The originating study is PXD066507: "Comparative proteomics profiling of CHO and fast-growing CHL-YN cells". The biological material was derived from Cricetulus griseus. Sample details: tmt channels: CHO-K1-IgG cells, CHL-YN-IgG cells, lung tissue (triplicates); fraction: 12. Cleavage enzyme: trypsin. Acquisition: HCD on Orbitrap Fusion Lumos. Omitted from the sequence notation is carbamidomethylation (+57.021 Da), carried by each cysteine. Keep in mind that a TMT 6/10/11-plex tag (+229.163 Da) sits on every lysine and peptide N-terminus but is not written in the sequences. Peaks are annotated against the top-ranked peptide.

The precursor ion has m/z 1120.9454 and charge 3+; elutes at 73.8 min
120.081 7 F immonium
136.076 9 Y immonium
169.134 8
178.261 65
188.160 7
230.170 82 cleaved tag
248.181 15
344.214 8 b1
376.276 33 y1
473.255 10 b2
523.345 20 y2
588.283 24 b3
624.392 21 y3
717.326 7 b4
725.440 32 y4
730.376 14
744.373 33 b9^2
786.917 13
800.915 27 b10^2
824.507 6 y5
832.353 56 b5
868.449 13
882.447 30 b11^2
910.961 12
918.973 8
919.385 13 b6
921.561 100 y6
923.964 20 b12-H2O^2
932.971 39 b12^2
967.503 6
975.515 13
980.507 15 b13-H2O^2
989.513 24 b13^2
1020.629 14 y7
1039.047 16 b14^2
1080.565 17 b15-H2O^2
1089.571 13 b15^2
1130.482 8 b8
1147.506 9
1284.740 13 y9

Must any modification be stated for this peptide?
No reportable modification.

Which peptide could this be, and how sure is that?
NEDEDSPNKLYTLVTYVPVTTFK 0.99